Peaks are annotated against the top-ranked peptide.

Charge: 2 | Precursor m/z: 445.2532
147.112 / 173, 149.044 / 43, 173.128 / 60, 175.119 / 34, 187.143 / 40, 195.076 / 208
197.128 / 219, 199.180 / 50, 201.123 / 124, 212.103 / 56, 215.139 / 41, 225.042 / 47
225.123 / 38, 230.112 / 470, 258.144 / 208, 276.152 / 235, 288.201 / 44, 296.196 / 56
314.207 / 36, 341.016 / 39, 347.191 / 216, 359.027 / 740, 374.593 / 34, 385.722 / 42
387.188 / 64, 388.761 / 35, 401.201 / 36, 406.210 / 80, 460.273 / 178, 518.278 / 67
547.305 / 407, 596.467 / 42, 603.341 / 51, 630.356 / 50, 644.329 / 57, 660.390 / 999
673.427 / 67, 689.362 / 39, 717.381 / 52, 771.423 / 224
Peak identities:
m/z 147.112: y1 +K
m/z 276.152: y2 +E
m/z 347.191: y3 +A
m/z 460.273: y4 +L
m/z 547.305: y5 +S
m/z 660.390: y6 +L
m/z 230.112: b2 +TQ
m/z 258.144: y2-H2O
m/z 771.423: y7-NH3
m/z 385.722: y7-H2O^2
m/z 212.103: b2-H2O
m/z 173.128: internal LS-CO
m/z 201.123: internal LS
m/z 296.196: internal LSL-H2O
m/z 314.207: internal LSL
m/z 401.201: internal SLAE
Interpretation: TQLSLAEK
Reliability: 99%
Modified residues: none
Elemental formula: C38H68N10O14
Error: +0.2 ppm
Matched intensity: 62%
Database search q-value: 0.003
Measured neutral mass: 888.492 Da
Order not shown by the fragments: T1-Q2

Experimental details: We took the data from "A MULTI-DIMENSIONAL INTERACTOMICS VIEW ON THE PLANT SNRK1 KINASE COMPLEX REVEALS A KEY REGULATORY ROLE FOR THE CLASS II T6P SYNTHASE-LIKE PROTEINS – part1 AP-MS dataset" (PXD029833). The biological material was derived from Arabidopsis thaliana. The proteins had been digested by trypsin.